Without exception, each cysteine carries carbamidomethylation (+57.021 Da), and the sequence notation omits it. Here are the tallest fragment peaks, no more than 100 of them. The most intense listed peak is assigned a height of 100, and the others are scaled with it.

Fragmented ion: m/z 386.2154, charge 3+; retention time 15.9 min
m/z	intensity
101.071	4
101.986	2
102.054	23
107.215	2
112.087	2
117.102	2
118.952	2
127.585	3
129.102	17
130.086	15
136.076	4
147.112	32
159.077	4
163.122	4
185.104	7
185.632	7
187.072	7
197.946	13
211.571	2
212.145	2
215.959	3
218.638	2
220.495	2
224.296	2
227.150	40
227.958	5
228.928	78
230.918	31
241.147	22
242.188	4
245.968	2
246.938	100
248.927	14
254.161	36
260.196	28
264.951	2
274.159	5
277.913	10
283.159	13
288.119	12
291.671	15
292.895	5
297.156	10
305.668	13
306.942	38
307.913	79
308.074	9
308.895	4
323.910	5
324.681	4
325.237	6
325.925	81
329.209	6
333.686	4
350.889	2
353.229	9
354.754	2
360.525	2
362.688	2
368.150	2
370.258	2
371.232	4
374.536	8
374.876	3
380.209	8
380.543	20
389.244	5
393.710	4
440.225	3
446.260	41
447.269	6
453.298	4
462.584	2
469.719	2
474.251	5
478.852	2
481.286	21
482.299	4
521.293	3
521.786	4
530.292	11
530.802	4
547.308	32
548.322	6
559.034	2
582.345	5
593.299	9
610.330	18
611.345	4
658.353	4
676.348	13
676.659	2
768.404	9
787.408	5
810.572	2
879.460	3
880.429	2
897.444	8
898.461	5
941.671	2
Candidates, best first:
1. PRVQETGEIK (confidence 0.99)
Modified residues: none; Calculated mass: 1155.6248 Da; Matched intensity: 37%; Backbone bonds with an ion: 9 of 9; Protein: Intermembrane lipid transfer protein VPS13C (VPS13C, Q709C8); Residues: 1383-1392; Taxon: Homo sapiens; Measured neutral mass: 1155.624 Da; Residues the ladder does not order: none
Peak assignments:
* 101.071 = immonium Q
* 102.054 = immonium E
* 112.087 = immonium R-NH3
* 127.585 = b2²⁺
* 129.102 = y1-H2O
* 130.086 = y1-NH3
* 147.112 = y1
* 241.147 = b4²⁺
* 242.188 = y2-H2O
* 254.161 = b2
* 260.196 = y2
* 274.159 = y5²⁺
* 288.119 = internal-ETG
* 297.156 = b5-NH3²⁺
* 305.668 = b5²⁺
* 325.237 = a3
* 353.229 = b3
* 371.232 = y3-H2O
* 380.209 = parent-H2O³⁺
* 380.543 = parent-NH3³⁺
* 446.260 = y4
* 481.286 = b4
* 530.292 = y9²⁺
* 547.308 = y5
* 593.299 = b5-NH3
* 610.330 = b5
* 676.348 = y6
* 768.404 = b7
* 897.444 = b8

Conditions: Source organism: Homo sapiens. Digestion was done with trypsin. Dissociation method: HCD.